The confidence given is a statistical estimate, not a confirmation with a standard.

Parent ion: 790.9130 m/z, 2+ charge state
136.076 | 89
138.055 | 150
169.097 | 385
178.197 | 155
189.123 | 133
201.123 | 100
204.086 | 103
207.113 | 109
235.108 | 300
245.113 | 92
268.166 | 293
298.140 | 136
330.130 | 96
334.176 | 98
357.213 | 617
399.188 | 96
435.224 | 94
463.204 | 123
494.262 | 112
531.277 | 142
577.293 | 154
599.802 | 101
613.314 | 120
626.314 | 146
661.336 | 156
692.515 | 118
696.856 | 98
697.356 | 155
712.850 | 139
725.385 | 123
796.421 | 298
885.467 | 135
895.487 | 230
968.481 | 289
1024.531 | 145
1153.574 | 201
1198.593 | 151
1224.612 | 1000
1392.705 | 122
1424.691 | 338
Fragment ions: 189.12 y2 | 357.21 y4 | 169.10 b2 | 626.31 b6 | 697.36 b7 | 796.42 b8 | 895.49 b9 | 1024.53 b10 | 1153.57 b11 | 577.29 b11++ | 1224.61 b12 | 661.34 b13++ | 1392.71 b14 | 696.86 b14++ | 268.17 int. PAV | 298.14 int. EAP | 330.13 int. AEE
Rank 1: APKAEEAVVEEAPAVA
Match confidence: firm
Mods: none
Backbone bonds with an ion: 10 of 15
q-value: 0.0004
Precursor neutral mass: 1579.811 Da
Residues the ladder does not order: A1-P2, K3-E6, V15-A16
Another precursor seems to contribute: YAVTPAETLPEPSEPEKPKASE (3+, m/z 790.73): 235.11 b2 | 334.18 b3 | 435.22 b4 | 531.28 y5 | 885.47 y8 | 1198.59 y11 | 1424.69 y13

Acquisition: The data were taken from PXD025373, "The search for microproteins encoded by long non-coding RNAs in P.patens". The sample comes from Physcomitrium patens. Recorded for this sample: material: gametophore; extract: endogenous peptides. The peptides under study were measured in the absence of a protease digestion step. Mass spectrometer Q Exactive HF, fragmentation HCD.